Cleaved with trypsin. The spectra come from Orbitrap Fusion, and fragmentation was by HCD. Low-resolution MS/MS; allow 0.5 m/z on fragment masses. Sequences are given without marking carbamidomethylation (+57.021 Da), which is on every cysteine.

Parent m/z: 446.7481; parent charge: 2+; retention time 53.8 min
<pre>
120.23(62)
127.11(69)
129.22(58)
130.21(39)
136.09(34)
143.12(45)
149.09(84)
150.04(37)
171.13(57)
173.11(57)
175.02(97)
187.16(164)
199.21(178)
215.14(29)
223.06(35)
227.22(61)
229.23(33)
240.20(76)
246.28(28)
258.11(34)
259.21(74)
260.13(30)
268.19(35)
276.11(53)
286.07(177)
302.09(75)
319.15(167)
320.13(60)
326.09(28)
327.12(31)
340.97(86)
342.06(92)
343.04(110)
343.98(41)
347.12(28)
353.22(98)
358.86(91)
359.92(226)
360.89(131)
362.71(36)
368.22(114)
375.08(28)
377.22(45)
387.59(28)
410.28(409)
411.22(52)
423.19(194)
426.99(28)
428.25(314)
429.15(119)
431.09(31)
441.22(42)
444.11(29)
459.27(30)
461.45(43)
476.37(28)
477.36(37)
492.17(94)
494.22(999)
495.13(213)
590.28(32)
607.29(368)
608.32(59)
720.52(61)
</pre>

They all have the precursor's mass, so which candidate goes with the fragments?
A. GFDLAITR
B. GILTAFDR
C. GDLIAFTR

(C)
Matched b and y ions per candidate: 3 for A, 2 for B and 9 for C.

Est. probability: 0.99
Peaks accounted for: b2 (173.11), y1 (175.02), y2 (276.11), b3 (286.07), y3 (423.19), y4 (494.22), y4 isotope (495.13), y5-NH3 (590.28), y5 (607.29), y5 isotope (608.32)